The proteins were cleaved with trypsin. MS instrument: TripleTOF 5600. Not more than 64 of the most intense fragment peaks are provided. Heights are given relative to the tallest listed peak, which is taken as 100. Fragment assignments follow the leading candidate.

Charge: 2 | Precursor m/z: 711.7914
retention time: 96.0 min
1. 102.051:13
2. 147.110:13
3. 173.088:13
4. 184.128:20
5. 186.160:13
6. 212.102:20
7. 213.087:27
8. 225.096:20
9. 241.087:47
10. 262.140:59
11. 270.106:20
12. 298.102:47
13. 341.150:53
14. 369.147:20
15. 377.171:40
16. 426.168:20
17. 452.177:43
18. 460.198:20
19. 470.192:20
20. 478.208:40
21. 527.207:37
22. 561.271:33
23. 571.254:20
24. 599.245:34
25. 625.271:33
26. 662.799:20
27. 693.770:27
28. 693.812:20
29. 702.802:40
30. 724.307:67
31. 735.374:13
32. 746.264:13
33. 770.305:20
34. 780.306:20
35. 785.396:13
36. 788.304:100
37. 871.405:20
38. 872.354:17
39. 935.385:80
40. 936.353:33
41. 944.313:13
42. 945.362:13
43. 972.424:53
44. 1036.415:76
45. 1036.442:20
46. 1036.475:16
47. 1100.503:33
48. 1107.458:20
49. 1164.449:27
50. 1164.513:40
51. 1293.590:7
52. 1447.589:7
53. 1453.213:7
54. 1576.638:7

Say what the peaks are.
[(147.110, "y(1) +K"), (262.140, "y(2) +D"), (377.171, "y(3) +D"), (478.208, "y(4) +T"), (788.304, "y(6) +YM(+15.99)"), (935.385, "y(7) +F"), (1036.442, "y(8) +T"), (1107.458, "y(9) +A"), (945.362, "b(8)"), (460.198, "y(4)-H2O"), (724.307, "y(6)-CH4SO"), (770.305, "y(6)-H2O"), (972.424, "y(8)-CH4SO"), (298.102, "b(3)-H2O"), (369.147, "b(4)-H2O"), (470.192, "b(5)-H2O"), (780.306, "b(7)-H2O")]

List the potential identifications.
1) EEGATFYM(+15.99)TDDK 0.99

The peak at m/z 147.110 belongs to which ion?
The ion at m/z 147.110 is y(1), corresponding to the last residue (K), charge 1+.

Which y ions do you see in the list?
y1, y2, y3, y4, y6, y7, y8 and y9.

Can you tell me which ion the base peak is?
The ion observed at m/z 788.304 is y(6). It represents the last 6 residues (YMTDDK), charge 1+.